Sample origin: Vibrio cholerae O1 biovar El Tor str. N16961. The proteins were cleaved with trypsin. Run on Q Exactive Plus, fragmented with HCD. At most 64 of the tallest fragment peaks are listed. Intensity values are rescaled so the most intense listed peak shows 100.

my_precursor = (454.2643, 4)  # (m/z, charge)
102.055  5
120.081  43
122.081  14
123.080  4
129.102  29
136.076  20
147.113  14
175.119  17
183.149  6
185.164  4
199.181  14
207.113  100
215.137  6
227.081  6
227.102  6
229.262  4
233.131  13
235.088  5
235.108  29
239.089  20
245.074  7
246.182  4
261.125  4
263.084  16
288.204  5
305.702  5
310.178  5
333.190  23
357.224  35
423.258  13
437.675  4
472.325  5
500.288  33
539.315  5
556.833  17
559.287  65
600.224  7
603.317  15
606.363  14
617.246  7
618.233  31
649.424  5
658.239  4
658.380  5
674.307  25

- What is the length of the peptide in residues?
  16 residues in total.

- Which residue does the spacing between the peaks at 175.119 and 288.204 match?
  The residue mass of leucine or isoleucine (L/I) is 113.084, which matches the gap of 113.085.

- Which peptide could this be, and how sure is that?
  {"M[+15.9949]LDKVVIANRGEIALR": "high"}

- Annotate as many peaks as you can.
  102.055 imm. E | 175.119 y1 | 233.131 a2 | 261.125 b2 | 288.204 y2 | 310.178 y8(3+) | 472.325 y4 | 500.288 y9(2+) | 539.315 b5-CH4SO | 556.833 y10(2+) | 603.317 b5 | 606.363 y11(2+) | 658.380 y6

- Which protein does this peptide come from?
  Biotin carboxylase (VC_0295, Q9KV62), residues 1 to 16.

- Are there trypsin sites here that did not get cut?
  The enzyme failed to cut after K4 and R10, giving a count of 2.

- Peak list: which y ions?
  y1, y2, y4, y6, y8, y9, y10 and y11.

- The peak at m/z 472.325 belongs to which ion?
  m/z 472.325, ion y4, the last 4 residues (IALR), charge 1+.